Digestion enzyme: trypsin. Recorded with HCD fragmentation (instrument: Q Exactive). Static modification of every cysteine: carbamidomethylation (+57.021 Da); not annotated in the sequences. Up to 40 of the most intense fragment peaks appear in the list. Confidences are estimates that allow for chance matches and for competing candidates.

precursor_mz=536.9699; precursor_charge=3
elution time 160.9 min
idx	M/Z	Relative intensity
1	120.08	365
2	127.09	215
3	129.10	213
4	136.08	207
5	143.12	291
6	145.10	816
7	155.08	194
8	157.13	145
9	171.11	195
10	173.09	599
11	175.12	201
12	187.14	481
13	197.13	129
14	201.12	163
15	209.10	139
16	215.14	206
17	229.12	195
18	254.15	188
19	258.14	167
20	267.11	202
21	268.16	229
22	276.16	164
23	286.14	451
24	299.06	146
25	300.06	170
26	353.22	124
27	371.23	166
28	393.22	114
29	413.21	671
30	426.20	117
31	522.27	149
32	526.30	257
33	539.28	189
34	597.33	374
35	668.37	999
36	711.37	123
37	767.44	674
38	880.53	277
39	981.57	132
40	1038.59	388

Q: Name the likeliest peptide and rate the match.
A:
  ATLDGLGTLVAAIHEK [99%]

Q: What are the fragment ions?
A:
y2 +EK: 276.16
y3 +H: 413.21
y4 +I: 526.30
y5 +A: 597.33
y6 +A: 668.37
y7 +V: 767.44
y8 +L: 880.53
y9 +T: 981.57
y10 +G: 1038.59
b2 +AT: 173.09
y1-H2O: 129.10
y2-H2O: 258.14
b2-H2O: 155.08
b3-H2O: 268.16
b8-H2O: 711.37
a2: 145.10
internal-GL-CO: 143.12
internal-GL: 171.11
internal-TL-CO: 187.14
internal-TL-H2O: 197.13
internal-LD-CO: 201.12
internal-TL: 215.14
internal-LD: 229.12
internal-HE: 267.11
internal-LDG: 286.14
internal-GTLV: 371.23
internal-AAIH: 393.22